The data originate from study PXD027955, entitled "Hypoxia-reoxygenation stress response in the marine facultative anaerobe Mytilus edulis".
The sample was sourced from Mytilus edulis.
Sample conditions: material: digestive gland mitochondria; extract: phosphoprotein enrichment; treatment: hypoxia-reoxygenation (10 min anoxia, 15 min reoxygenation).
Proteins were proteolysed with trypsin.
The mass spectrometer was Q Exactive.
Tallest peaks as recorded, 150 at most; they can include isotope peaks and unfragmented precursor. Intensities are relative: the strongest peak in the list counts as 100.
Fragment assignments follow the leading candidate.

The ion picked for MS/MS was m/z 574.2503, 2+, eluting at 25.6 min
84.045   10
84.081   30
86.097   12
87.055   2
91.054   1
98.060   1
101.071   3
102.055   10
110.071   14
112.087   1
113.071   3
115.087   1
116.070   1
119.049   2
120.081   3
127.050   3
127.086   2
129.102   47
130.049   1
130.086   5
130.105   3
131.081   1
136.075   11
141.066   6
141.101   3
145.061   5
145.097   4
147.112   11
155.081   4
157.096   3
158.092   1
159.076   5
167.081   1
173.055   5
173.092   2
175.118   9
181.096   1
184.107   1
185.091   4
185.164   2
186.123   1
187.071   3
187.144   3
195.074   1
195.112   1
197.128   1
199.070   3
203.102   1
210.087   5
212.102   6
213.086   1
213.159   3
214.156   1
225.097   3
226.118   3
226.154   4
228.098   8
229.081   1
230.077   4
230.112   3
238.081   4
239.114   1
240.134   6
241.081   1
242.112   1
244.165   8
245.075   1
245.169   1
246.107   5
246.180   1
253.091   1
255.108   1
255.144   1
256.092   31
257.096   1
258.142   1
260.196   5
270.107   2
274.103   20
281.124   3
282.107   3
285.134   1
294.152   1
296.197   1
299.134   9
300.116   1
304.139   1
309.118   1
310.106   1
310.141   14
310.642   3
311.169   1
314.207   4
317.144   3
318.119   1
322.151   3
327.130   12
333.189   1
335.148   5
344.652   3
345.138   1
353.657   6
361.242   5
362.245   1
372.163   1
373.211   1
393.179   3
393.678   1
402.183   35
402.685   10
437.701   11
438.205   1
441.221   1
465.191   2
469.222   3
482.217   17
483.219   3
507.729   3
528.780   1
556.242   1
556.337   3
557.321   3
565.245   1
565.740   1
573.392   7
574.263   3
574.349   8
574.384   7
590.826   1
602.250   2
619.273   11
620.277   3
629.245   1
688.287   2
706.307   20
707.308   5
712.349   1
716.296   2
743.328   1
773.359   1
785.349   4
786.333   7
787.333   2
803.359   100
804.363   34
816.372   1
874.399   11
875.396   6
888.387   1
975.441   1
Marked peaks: y1 at 175.118; y2 at 335.148; y3 at 482.217; y4 at 619.273; y5 at 706.307; y5++ at 353.657; y6 at 803.359; y6++ at 402.183; y7 at 874.399; y7++ at 437.701; y8 at 975.441; b2 at 173.055; b3 at 274.103; b4 at 345.138; y1-NH3 at 158.092; y2-NH3 at 318.119; y3-NH3 at 465.191; y4-NH3 at 602.250; y5-H2O++ at 344.652; y6-H2O at 785.349; y6-NH3 at 786.333; y6-H2O++ at 393.179; y9-H2O++ at 507.729; b3-H2O at 256.092; b4-H2O at 327.130; a2 at 145.061; a3 at 246.107; a4 at 317.144; precursor-H2O++ at 565.245; GT-CO internal at 131.081; GT-H2O internal at 141.066; TA-CO internal at 145.097; TA-H2O internal at 155.081; PS-CO internal at 157.096; GT internal at 159.076; PS-H2O internal at 167.081; TA internal at 173.092; PS internal at 185.091; GTA-H2O internal at 212.102; SH internal at 225.097; GTA internal at 230.112; HF internal at 285.134; PSH-H2O internal at 304.139; PSH internal at 322.151; SHF internal at 372.163; PSHF internal at 469.222; PSHFC(+57.02) internal at 629.245; immonium H at 110.071; immonium R-NH3 at 112.087; immonium F at 120.081; b3-H2O 13C at 257.096; y6-H2O++ 13C at 393.678; y6++ 13C at 402.685; y7++ 13C at 438.205; y3 13C at 483.219; y4 13C at 620.277; y5 13C at 707.308; y6-NH3 13C at 787.333; y6 13C at 804.363; y7 13C at 875.396
Potential peptides:
#1 N(+0.98)GTAPSHFC(+57.02)R [0.99]
Modifications: deamidation on N1 and carbamidomethylation on C9
Share of listed intensity explained: 58%
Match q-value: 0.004
From protein: Small ribosomal subunit protein eS19 (MEDL_41839, A0A8S3T4R2)
Protein positions: 126-135
Species: Mytilus edulis
Observed mass: 1146.486 Da